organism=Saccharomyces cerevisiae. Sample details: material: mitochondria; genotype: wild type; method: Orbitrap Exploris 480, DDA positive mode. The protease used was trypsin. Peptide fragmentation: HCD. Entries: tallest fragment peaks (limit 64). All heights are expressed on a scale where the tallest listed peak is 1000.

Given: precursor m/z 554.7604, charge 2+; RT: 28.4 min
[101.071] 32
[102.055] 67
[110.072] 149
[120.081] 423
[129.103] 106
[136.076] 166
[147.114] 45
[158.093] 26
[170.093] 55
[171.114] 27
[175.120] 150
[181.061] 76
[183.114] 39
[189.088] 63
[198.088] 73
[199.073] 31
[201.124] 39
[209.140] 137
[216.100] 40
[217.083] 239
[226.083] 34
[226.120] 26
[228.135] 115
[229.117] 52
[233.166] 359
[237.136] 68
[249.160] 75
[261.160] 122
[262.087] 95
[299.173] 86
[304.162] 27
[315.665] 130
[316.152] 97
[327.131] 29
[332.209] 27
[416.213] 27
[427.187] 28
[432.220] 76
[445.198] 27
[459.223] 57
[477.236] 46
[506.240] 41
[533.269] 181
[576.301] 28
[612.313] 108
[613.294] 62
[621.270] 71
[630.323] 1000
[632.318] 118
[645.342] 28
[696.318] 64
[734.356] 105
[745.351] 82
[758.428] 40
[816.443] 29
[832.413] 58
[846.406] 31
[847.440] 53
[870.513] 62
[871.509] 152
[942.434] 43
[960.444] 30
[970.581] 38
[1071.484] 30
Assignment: NM(ox)LLDMNNK
Confidence in the match: 0.90
Elemental formula: C44H77N13O16S2 | Calculated mass: 1107.5053 Da | Explained intensity: 12% | Cleavages seen: 6 of 8 | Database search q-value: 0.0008 | Source protein: Small ribosomal subunit protein uS3m (VAR1, P02381) | Position in protein: 40-48 | Stretches of unproven order: N1-M2, M6-N7
What each peak is: y1 at 147.114 | y2 at 261.160 | y4 at 506.240 | y5 at 621.270 | y6 at 734.356 | y7 at 847.440 | b2 at 262.087 | y1-H2O at 129.103 | b2-CH4SO at 198.088